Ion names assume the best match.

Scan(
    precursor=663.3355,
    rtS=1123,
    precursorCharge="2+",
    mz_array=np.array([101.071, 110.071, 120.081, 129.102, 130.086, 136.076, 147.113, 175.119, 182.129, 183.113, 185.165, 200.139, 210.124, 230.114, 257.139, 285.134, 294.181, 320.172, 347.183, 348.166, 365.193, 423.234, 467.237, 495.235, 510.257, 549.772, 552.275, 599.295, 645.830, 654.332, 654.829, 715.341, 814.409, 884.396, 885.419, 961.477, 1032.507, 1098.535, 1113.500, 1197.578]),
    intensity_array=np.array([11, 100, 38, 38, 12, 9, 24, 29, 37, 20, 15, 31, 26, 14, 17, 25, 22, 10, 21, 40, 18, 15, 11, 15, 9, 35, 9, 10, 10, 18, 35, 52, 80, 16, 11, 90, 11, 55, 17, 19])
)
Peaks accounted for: y1 (175.12), y3 (423.23), y4 (552.28), y5 (715.34), y6 (814.41), y7 (961.48), y8 (1098.54), y8++ (549.77), b3 (365.19), b2-H2O (210.12), b3-H2O (347.18), b3-NH3 (348.17), b4-NH3 (495.24), b7-H2O (885.42), a1 (101.07), a2 (200.14), parent-H2O++ (654.33), HF-CO internal (257.14), HF internal (285.13), immonium H (110.07), immonium F (120.08), immonium Y (136.08)
Candidate: QVHFVYETFR [99%]
Modified residues: none | Molecular formula: C63H88N16O16 | Theoretical neutral mass: 1324.6564 Da | Precursor error: +0.0 ppm | Matched intensity: 69% | Cleavages seen: 7 of 9 | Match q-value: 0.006 | Stretches of unproven order: Q1-V2, T8-F9

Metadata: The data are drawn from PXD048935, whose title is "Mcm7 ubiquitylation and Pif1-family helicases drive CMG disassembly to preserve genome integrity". The sample was obtained from Saccharomyces cerevisiae. The study asks which proteins partner with the F-box protein Dia2 of the SCF-Dia2 ubiquitin ligase in budding yeast, and which partners depend on the Dia2 TPR domain. Protein A-tagged Dia2 or Dia2∆TPR was immunoprecipitated from S-phase cell extracts. Controls were TAP tag alone and TAP-tagged Sld5 of the CMG helicase. Peptides were generated by digestion with trypsin. Acquisition was done on Orbitrap Exploris 480.